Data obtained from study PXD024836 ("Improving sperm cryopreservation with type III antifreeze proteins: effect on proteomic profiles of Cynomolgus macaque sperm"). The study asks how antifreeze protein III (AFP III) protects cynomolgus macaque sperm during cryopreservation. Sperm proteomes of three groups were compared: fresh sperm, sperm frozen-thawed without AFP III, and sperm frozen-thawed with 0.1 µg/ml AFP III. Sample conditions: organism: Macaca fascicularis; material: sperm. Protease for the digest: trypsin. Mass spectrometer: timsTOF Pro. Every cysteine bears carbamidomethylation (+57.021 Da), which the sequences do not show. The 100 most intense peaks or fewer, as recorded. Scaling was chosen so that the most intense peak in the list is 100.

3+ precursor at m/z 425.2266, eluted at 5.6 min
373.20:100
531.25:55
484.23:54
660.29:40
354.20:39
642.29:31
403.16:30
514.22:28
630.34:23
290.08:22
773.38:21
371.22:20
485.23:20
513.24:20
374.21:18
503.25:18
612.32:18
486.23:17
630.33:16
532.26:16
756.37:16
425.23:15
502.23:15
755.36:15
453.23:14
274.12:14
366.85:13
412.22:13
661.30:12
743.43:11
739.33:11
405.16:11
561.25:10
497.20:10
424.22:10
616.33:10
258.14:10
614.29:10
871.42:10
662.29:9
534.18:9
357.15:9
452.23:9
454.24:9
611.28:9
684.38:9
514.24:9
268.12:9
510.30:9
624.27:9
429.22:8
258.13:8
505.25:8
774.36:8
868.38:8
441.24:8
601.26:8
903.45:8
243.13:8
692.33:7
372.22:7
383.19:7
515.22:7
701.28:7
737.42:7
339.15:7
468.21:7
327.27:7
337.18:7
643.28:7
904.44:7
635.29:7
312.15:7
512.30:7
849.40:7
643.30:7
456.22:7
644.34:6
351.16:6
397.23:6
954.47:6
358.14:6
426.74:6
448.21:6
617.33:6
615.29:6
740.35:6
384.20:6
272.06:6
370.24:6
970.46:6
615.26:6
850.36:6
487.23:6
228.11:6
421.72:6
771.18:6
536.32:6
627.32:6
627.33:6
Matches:
1) KLECLKEPEK - 0.90
Modifications: only the fixed ones | Molecular formula: C55H96N14O18S | Calculated monoisotopic mass: 1272.6748 Da | Error: -13.2 ppm | Backbone bonds with an ion: 4 of 9 | Observed mass: 1272.658 Da
Fragment ions: y3 at 373.20, y5 at 630.34, y6 at 743.43, y6++ at 372.22, y7 at 903.45, y7++ at 452.23, b3 at 371.22, b4 at 531.25, b5 at 644.34, y2-H2O at 258.14, y4-H2O at 484.23, y5-H2O at 612.32, b3-NH3 at 354.20, b4-H2O at 513.24, b4-NH3 at 514.22, b5-NH3 at 627.32, int LEC at 403.16, y4-H2O isotope at 485.23, b4-H2O isotope at 514.24, b4-NH3 isotope at 515.22, b4 isotope at 532.26